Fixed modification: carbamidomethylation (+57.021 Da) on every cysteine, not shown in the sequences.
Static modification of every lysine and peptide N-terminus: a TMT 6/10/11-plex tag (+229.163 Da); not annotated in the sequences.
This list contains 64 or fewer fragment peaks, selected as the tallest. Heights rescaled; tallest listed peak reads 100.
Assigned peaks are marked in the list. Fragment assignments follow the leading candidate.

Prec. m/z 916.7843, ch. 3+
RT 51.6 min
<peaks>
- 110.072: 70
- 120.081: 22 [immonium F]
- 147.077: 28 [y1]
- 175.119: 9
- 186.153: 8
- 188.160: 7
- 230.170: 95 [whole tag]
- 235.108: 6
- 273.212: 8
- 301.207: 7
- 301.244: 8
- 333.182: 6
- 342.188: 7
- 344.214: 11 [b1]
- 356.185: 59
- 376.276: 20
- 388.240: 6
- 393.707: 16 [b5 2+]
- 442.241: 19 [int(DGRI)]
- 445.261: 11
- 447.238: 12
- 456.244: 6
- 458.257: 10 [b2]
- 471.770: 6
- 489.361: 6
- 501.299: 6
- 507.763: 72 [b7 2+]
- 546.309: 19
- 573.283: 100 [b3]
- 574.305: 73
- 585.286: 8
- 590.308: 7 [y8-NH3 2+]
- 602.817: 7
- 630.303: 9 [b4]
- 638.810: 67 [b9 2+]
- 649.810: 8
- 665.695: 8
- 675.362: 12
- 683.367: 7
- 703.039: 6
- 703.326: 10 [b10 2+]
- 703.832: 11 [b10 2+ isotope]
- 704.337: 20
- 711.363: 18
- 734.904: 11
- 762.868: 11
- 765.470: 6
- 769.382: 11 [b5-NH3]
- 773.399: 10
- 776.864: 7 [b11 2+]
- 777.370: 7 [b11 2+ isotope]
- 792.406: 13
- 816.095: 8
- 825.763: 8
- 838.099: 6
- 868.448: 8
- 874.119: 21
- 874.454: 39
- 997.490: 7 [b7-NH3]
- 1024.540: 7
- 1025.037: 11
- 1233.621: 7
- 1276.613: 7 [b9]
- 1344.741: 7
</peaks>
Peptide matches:
* NNDGRIDFDEFLKM[+15.9949]M[+15.9949]EGVQ	almost certain, 99%
Mods: oxidation on M14 and oxidation on M15; Monoisotopic mass: 2747.3300 Da; Mass error: +0.4 ppm; Matched intensity: 45%; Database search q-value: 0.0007; Species: Mus musculus; Measured neutral mass: 2747.331 Da; Residues the ladder does not order: I6-D7, F8-D9, L12-V18

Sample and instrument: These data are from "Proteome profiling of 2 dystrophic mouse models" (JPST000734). Taxon: Mus musculus. The sample: strain: C57BL/6 background; material: tibialis anterior muscle; health: mixed: healthy and Duchenne muscular dystrophy models; multiplexed genotypes: wild type, mdx, mdx52 (3 mice each); fraction: IEF fraction 21. Proteins were digested with trypsin. Spectra were recorded on Q Exactive using HCD fragmentation.